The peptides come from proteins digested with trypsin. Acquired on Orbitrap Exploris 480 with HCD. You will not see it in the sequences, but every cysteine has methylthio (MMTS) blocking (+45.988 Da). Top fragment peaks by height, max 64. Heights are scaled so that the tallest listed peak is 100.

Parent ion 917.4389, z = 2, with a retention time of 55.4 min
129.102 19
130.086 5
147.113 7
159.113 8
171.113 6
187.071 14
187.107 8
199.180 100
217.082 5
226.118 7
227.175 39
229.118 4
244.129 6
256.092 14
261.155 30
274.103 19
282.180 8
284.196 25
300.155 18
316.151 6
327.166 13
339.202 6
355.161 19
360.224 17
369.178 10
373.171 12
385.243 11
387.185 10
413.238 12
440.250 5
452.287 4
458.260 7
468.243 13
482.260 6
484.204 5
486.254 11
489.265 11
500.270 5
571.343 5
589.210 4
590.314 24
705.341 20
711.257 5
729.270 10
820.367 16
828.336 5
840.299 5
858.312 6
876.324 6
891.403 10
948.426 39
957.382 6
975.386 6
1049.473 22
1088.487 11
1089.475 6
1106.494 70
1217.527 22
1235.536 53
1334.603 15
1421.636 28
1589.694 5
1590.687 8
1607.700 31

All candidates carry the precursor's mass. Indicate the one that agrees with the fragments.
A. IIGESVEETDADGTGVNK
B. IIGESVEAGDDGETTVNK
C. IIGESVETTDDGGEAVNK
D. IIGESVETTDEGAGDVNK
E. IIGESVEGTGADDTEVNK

Choose E, IIGESVEGTGADDTEVNK. Matched fragment ions of the b and y series: 12 for A, 12 for B, 12 for C, 12 for D and 19 for E.

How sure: 99%
Marked peaks:
129.102 y1-H2O+
130.086 y1-NH3+
147.113 y1+
159.113 internal SV-CO
171.113 internal IG
187.071 internal GE
187.107 internal SV
199.180 a2+
217.082 internal ES
227.175 b2+
229.118 internal VE
244.129 y2-NH3+
256.092 internal GES-H2O
261.155 y2+
274.103 internal GES
284.196 b3+
300.155 internal IGE
316.151 internal ESV
360.224 y3+
373.171 internal GESV
385.243 a4+
387.185 internal IGES
413.238 b4+
482.260 b5-H2O+
489.265 y4+
500.270 b5+
590.314 y5+
705.341 y6+
820.367 y7+
891.403 y8+
948.426 y9+
1049.473 y10+
1088.487 y11-H2O+
1089.475 y11-NH3+
1106.494 y11+
1217.527 y12-H2O+
1235.536 y12+
1334.603 y13+
1421.636 y14+
1589.694 y16-H2O+
1590.687 y16-NH3+
1607.700 y16+